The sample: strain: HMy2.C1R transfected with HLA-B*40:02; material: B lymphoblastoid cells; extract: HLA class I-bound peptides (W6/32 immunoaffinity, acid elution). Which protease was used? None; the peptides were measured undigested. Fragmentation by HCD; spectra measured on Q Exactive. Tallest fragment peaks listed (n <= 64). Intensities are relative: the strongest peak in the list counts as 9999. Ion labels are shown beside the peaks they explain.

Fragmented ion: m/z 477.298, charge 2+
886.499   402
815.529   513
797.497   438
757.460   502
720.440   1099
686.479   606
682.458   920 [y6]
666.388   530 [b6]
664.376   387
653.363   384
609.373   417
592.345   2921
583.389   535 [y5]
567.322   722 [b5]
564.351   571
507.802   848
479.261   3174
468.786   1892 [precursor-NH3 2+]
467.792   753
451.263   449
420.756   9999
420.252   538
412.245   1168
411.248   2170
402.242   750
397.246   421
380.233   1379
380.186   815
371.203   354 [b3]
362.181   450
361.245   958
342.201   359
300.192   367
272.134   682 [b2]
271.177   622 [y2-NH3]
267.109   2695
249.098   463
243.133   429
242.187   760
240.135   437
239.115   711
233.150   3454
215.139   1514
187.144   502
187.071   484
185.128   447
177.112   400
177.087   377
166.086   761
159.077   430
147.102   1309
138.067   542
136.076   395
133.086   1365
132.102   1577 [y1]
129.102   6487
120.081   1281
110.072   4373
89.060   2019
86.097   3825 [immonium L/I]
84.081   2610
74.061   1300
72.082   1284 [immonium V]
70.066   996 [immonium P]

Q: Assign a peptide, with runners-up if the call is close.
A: RDVPVVRL (confidence 99%)
Probably co-isolated: HELVIKTL (2+, m/z 476.80): y2 233.150, b2 267.109, y3 361.245, b4 479.261, b5 592.345, y6 686.479, b6 720.440